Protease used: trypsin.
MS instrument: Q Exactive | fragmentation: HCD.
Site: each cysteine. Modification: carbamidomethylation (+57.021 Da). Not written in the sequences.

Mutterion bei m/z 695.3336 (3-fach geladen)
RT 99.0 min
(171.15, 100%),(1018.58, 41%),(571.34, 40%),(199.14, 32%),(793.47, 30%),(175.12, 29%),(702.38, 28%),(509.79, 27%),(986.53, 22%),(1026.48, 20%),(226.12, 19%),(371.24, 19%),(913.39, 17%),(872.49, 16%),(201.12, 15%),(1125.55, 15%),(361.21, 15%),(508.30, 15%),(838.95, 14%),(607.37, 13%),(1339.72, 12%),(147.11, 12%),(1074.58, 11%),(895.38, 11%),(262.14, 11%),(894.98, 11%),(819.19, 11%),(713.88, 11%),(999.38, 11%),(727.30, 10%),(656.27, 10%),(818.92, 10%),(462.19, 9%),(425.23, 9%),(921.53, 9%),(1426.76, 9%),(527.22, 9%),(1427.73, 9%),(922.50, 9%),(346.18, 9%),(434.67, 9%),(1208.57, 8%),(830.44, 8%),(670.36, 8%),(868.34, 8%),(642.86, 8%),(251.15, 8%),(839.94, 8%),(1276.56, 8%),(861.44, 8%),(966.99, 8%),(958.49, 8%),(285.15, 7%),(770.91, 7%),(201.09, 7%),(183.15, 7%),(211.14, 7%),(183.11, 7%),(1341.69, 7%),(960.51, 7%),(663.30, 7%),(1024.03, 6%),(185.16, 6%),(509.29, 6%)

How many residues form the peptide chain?
18 amino acid residues.

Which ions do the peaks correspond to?
147.11	y1 +K
262.14	y2 +D
361.21	y3 +V
571.34	y5 +PI
702.38	y6 +M
872.49	y8 +GI
986.53	y9 +N
868.34	b7
434.67	b7++
999.38	b8 +M

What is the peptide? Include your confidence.
  DDKHEQDMVNGIMPIVDK (confident, 99%)

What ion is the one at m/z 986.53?
m/z 986.53 corresponds to y9, i.e. the last 9 residues (NGIMPIVDK), charge 1+.